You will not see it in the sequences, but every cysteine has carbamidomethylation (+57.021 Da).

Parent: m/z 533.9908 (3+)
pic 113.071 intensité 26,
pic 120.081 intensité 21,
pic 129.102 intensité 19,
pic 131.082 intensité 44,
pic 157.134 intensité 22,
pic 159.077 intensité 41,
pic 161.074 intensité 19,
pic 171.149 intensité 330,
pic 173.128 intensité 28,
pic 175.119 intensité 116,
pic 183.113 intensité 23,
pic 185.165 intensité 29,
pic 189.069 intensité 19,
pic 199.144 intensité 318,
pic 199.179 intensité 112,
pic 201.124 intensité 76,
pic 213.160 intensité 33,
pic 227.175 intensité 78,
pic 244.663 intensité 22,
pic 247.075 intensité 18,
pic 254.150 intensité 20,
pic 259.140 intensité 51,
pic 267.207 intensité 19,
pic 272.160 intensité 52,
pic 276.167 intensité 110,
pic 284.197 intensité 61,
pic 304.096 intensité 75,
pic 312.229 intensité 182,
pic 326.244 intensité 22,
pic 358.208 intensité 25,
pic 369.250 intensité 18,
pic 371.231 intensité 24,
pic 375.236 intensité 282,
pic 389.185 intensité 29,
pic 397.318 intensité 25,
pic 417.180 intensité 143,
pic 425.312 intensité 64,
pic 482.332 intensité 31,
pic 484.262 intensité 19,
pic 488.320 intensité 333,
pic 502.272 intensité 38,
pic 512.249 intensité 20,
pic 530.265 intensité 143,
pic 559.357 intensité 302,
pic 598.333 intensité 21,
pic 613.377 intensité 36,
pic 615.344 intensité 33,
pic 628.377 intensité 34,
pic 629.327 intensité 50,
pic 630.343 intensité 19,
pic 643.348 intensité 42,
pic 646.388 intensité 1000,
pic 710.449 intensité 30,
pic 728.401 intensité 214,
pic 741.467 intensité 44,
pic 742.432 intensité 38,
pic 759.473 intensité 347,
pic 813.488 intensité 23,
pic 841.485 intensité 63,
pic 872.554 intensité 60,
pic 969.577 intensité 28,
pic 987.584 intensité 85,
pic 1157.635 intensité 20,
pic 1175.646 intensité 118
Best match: VVLLGMDILSALVTR
P(correct): 99%
Modifications: none | Chemical formula: C72H130N18O20S | Mass error: +4.8 ppm | Matched intensity: 90% | Cleavages seen: 13 of 14 | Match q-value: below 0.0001
Peaks accounted for:
- int SA-CO, 131.082
- int SA, 159.077
- int GM-CO, 161.074
- a2, 171.149
- int LS-CO, 173.128
- y1, 175.119
- int LS-H2O, 183.113
- int VL-CO, 185.165
- int GM, 189.069
- b2, 199.144
- int LL-CO, 199.179
- int LS, 201.124
- int VL, 213.160
- int LL, 227.175
- y4++, 244.663
- int MD, 247.075
- int LSA-H2O, 254.150
- y2-NH3, 259.140
- int LSA, 272.160
- y2, 276.167
- int LLG, 284.197
- int GMD, 304.096
- b3, 312.229
- int VLL, 326.244
- y3-NH3, 358.208
- y7-H2O++, 371.231
- y3, 375.236
- a4, 397.318
- int LGMD, 417.180
- b4, 425.312
- b5, 482.332
- y4, 488.320
- y5, 559.357
- b6, 613.377
- y6-H2O, 628.377
- y6, 646.388
- b7, 728.401
- y7-H2O, 741.467
- y7, 759.473
- a8, 813.488
- b8, 841.485
- y8, 872.554
- y9-H2O, 969.577
- y9, 987.584
- y11-H2O, 1157.635
- y11, 1175.646

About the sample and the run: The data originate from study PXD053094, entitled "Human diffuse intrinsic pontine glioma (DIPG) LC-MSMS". The origin of the sample is Homo sapiens. Sample conditions: material: anti-Flag immunoprecipitate from whole-cell lysate; extract: Flag affinity pull-down, SDS-PAGE gel bands. The digestion used trypsin. Tandem mass spectra were obtained on Q Exactive HF by means of HCD fragmentation.